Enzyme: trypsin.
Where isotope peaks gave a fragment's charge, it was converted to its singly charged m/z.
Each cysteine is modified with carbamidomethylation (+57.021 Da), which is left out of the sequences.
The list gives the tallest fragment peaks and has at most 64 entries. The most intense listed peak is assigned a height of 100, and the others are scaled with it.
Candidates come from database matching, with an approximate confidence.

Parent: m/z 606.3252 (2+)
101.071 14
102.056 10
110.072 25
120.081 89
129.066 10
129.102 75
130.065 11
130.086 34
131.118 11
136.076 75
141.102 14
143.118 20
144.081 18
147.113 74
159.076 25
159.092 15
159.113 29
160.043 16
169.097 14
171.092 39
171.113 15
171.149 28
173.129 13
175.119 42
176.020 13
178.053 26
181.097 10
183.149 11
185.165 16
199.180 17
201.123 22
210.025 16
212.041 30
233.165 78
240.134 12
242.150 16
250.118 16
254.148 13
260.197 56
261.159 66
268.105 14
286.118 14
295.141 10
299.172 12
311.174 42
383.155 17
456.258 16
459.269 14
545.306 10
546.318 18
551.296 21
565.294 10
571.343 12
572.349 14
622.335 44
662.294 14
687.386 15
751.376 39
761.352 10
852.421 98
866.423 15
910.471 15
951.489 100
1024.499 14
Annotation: 175.12 = y1 +R | 551.30 = y5 | 622.34 = y6 +A | 751.38 = y7 +E | 852.42 = y8 +T | 951.49 = y9 +V | 261.16 = b2 +FL | 233.17 = a2 | 102.06 = imm. E | 120.08 = imm. F | 136.08 = imm. Y
Possible identities:
* FLVTEAGVGYR, probability 99%
PTMs: none
Molecular formula: C56H86N14O16
Calculated mass: 1210.6346 Da
Intensity explained: 38%
Bonds covered: 6 of 10
Precursor neutral mass: 1210.636 Da
Order not shown by the fragments: F1-L2, G7-Y10